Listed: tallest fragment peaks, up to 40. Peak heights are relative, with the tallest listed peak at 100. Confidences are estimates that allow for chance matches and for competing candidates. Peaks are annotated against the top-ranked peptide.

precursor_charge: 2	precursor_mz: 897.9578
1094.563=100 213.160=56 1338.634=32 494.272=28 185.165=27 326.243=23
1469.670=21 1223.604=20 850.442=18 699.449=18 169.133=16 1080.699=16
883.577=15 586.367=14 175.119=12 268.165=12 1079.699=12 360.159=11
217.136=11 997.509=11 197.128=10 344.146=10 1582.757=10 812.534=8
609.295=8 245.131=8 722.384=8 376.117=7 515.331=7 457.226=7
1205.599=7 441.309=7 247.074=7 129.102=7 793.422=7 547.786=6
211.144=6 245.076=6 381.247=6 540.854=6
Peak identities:
| m/z | ion |
|---|---|
| 175.119 | y1 |
| 494.272 | y4 |
| 609.295 | y5 |
| 722.384 | y6 |
| 793.422 | y7 |
| 850.442 | y8 |
| 997.509 | y9 |
| 1094.563 | y10 |
| 547.786 | y10++ |
| 1223.604 | y11 |
| 1338.634 | y12 |
| 1469.670 | y13 |
| 1582.757 | y14 |
| 213.160 | b2 |
| 326.243 | b3 |
| 1205.599 | y11-H2O |
| 185.165 | a2 |
| 217.136 | int. LM-CO |
| 245.076 | int. DE |
| 245.131 | int. LM |
| 247.074 | int. MD |
| 360.159 | int. LMD |
| 376.117 | int. MDE |
Match: VLLMDEPFGALDAFTR, high
Calculated mass: 1793.9022 Da
Precursor error: -0.6 ppm
Bond coverage: 12 of 15
Precursor neutral mass: 1793.901 Da
Order not fixed by the main ion series: V1-L2, A13-T15

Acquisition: Digest: trypsin. The instrument was Q Exactive.